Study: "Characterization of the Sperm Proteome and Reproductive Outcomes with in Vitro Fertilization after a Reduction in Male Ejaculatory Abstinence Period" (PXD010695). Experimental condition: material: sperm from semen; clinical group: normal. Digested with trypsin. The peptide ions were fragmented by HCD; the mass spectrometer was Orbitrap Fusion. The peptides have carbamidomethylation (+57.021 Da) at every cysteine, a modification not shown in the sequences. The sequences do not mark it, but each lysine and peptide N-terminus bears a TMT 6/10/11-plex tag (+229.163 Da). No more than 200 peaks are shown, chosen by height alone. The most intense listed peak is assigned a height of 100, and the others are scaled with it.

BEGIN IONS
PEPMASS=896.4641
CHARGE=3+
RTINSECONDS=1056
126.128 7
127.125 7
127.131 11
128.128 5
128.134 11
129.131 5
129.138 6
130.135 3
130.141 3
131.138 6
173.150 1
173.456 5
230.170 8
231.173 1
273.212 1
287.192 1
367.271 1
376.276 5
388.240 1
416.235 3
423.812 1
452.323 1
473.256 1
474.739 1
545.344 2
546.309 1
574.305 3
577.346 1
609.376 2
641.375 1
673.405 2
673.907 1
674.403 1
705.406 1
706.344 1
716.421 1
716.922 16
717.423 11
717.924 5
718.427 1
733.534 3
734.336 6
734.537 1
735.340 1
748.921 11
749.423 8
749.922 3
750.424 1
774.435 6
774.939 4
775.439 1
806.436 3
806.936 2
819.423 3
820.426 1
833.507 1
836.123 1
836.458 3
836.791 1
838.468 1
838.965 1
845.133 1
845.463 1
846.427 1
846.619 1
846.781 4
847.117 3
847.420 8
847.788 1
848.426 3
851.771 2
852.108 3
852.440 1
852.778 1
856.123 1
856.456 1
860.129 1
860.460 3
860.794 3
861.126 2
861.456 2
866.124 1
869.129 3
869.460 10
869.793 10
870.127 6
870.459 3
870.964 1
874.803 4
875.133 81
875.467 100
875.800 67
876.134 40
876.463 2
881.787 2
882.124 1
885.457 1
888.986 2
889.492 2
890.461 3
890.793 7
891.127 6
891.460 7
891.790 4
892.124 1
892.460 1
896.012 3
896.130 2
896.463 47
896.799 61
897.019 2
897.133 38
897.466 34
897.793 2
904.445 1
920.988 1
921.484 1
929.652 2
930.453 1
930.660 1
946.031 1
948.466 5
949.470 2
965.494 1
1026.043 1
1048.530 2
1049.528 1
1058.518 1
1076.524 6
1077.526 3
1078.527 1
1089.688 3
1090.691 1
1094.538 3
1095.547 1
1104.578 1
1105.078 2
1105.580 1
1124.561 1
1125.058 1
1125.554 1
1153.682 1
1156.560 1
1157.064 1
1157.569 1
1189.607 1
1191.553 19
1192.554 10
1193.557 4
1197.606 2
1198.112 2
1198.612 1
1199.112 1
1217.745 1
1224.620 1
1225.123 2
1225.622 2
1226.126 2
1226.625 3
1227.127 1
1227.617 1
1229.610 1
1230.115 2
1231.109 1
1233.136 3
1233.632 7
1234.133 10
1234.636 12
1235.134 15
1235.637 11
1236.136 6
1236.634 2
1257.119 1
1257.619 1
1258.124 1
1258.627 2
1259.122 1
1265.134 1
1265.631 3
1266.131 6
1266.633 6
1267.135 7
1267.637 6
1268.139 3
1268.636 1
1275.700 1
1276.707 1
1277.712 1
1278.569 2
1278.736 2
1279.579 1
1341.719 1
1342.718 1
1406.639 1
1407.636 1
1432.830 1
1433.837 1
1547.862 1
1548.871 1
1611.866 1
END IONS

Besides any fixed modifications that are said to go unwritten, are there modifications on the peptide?
Yes, specifically deamidation on N9 and oxidation on M14.

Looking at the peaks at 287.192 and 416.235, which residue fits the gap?
The spacing comes out at 129.043. That corresponds to glutamate (E), residue mass 129.043.

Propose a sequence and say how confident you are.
{"GEGTCITQN[Deamidated]SQQCM[Oxidation]LKK": "99%"}

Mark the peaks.
875.467 prec-CH4SO+++ isotope | 875.133 prec-CH4SO+++ | 875.800 prec-CH4SO+++ 2nd isotope | 896.799 prec+++ isotope | 896.463 prec+++ | 876.134 prec-CH4SO+++ 3rd isotope | 897.133 prec+++ 2nd isotope | 897.466 prec+++ 3rd isotope | 1191.553 b9 | 716.922 y8-CH4SO++ | 717.423 y8-CH4SO++ isotope | 127.131 reporter | 128.134 reporter | 748.921 y8++ | 1192.554 b9 isotope | 230.170 tag ion | 749.423 y8++ isotope | 847.420 b6 | 126.128 reporter | 127.125 reporter | 890.793 prec-NH3+++ | 891.460 prec-NH3+++ 2nd isotope | 131.138 reporter | 734.336 b5 | 1076.524 b8 | 129.138 reporter | 774.435 y9-CH4SO++ | 891.127 prec-NH3+++ isotope | 128.128 reporter | 948.466 b7 | 717.924 y8-CH4SO++ 2nd isotope | 376.276 y1 | 129.131 reporter | 891.790 prec-NH3+++ 3rd isotope | 1193.557 b9 2nd isotope | 774.939 y9-CH4SO++ isotope | 130.141 reporter | 1089.688 y5-CH4SO | 749.922 y8++ 2nd isotope | 733.534 y2 | 890.461 prec-H2O+++ | 416.235 b2 | 130.135 reporter | 848.426 b6 isotope | 1077.526 b8 isotope | 574.305 b4 | 806.436 y9++ | 819.423 a6 | 888.986 y11-CH4SO++ | 949.470 b7 isotope | 806.936 y9++ isotope | 889.492 y11-CH4SO++ isotope | 929.652 y4-CH4SO | 609.376 y6-CH4SO++ | 1048.530 a8 | 673.405 y7-CH4SO++ | 545.344 y5-CH4SO++ | 846.619 y3 | 735.340 b5 isotope | 1547.862 y9-CH4SO | 287.192 b1 | 775.439 y9-CH4SO++ 2nd isotope | 930.453 b7-H2O | 1548.871 y9-CH4SO isotope | 706.344 a5 | 718.427 y8-CH4SO++ 3rd isotope | 423.812 y3++ | 1157.569 b16++ 2nd isotope | 750.424 y8++ 3rd isotope | 1217.745 y6-CH4SO | 1406.639 b11 | 1156.560 b16++ | 705.406 y7++ | 921.484 y11++ isotope | 1090.691 y5-CH4SO isotope | 388.240 a2 | 930.660 y4-CH4SO isotope | 473.256 b3 | 1153.682 y5 | 673.907 y7-CH4SO++ isotope | 1433.837 y8-CH4SO isotope | 1058.518 b8-H2O | 674.403 y7-CH4SO++ 2nd isotope | 1078.527 b8 2nd isotope | 734.537 y2 isotope | 820.426 a6 isotope | 641.375 y6++ | 1407.636 b11 isotope | 1611.866 y9 | 920.988 y11++ | 1049.528 a8 isotope | 546.309 a4 | 1432.830 y8-CH4SO | 1157.064 b16++ isotope | 367.271 y2++ | 231.173 tag ion isotope | 577.346 y5++

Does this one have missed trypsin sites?
Number missed: 1, directly after K16.

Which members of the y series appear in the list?
y1, y2, y3, y5, y6, y7, y8, y9 and y11.